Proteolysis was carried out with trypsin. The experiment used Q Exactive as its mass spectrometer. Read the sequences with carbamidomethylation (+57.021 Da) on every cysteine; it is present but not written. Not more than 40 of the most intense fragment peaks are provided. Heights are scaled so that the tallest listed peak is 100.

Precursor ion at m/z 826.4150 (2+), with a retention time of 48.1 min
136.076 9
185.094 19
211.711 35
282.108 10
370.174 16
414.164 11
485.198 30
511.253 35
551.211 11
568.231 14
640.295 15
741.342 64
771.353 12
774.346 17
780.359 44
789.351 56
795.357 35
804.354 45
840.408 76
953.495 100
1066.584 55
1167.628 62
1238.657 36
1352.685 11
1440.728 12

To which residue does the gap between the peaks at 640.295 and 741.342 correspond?
The gap equals 101.047 and corresponds to threonine (T), which has a residue mass of 101.048.

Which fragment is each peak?
y9 at 953.50, y8 at 840.41, y7 at 741.34, y11 at 1167.63, y10 at 1066.58, y12 at 1238.66, y5 at 511.25, b5 at 485.20, a2 at 185.09, internal-PSNA at 370.17, y6 at 640.30, b6-18 at 568.23, b4 at 414.16, b3-18 at 282.11, imm. Y at 136.08

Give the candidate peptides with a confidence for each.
{"DPSNATLLVTESGGYK": 0.99}

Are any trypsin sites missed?
It has none.

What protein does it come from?
DNA-binding response regulator (BruAb1_1981, Q57AP9), residues 209 to 224.

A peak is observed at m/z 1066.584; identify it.
m/z 1066.584 corresponds to y10, i.e. the last 10 residues (LLVTESGGYK), charge 1+.